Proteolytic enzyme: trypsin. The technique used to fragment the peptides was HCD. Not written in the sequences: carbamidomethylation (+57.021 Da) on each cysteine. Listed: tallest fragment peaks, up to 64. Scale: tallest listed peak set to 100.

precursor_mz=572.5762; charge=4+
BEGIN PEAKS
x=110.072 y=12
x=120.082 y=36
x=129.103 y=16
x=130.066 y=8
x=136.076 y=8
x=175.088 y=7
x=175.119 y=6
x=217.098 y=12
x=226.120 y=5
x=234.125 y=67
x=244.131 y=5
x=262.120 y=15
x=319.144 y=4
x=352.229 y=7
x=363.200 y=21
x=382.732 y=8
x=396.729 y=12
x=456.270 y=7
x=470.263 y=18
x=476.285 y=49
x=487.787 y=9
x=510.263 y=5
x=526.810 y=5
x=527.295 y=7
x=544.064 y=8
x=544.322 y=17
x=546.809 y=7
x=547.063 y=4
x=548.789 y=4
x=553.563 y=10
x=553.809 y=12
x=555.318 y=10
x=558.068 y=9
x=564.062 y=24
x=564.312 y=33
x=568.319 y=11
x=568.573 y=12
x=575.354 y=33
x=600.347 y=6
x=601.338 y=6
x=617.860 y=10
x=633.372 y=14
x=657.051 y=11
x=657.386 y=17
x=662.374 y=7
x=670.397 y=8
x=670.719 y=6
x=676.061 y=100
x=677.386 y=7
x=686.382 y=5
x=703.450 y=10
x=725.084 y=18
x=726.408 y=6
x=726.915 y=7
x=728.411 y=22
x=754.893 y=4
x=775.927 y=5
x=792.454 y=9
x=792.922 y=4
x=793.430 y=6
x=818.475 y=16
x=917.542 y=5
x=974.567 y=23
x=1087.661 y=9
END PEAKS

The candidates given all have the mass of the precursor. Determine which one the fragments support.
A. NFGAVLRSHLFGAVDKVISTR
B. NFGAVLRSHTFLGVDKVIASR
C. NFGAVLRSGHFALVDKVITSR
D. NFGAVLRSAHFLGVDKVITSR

The answer is D. Number of matched b and y ions: 16 for A, 8 for B, 16 for C and 20 for D.

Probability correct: 99%
Peak identities:
y19+++	676.06
a2	234.13
y4	476.29
immonium F	120.08
y5	575.35
y9	974.57
y3	363.20
y20+++	725.08
y18+++ isotope	657.39
y7	818.48
b2	262.12
y17+++	633.37
immonium H	110.07
p-NH3++++ isotope	568.57
y18+++	657.05
p-NH3++++	568.32
y6	703.45
y11++	617.86
y9++	487.79
y10	1087.66
y20++++	544.06
b14-H2O++ isotope	726.92
y6++	352.23
y12-H2O++	677.39
y1	175.12
b15++ isotope	793.43
b14-H2O++	726.41
y16+++	600.35
y8	917.54
internal-DK	244.13
b3	319.14
b15++	792.92